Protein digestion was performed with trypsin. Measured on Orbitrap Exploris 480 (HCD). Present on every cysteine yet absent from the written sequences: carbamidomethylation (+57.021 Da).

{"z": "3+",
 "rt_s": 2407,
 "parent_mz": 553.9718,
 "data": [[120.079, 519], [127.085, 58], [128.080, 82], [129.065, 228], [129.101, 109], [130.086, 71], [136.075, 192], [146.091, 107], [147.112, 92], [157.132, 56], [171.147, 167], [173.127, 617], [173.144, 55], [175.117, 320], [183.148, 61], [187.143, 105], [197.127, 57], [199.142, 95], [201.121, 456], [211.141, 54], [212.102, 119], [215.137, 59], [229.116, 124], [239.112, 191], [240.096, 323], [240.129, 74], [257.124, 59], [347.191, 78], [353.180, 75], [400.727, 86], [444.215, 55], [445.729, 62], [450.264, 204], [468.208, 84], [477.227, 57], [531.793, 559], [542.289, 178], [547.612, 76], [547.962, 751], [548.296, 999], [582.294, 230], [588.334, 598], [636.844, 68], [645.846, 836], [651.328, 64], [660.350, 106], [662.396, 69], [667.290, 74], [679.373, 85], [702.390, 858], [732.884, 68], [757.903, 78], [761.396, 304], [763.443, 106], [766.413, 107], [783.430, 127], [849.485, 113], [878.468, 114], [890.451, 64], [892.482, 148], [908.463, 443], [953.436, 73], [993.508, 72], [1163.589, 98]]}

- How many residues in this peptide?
  It contains 13 residues.

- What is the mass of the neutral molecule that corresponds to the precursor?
  That works out to 1658.894 Da: (m/z − 1.00728) × 3.

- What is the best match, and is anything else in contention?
  QQLDLYVCLRPVR
Probability correct: 0.99

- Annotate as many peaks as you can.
  136.075: immonium Y
175.117: y(1)
197.127: internal PV
201.121: internal LD-CO
229.116: internal LD
239.112: b(2)-H2O
240.096: b(2)-NH3
257.124: b(2)
353.180: b(3)-NH3
400.727: y(6)(2+)
450.264: y(7)(2+)
468.208: b(4)-NH3
531.793: y(8)(2+)
547.962: precursor-H2O(3+)
548.296: precursor-NH3(3+)
588.334: y(9)(2+)
636.844: y(10)-H2O(2+)
645.846: y(10)(2+)
702.390: y(11)(2+)
757.903: y(12)-NH3(2+)
766.413: y(12)(2+)
783.430: y(6)-NH3

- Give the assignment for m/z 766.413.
  m/z 766.413 represents y(12)(2+), namely the last 12 residues (QLDLYVCLRPVR), charge 2+.

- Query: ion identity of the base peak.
  For m/z 548.296, the assignment is precursor-NH3(3+): the whole peptide after loss of ammonia.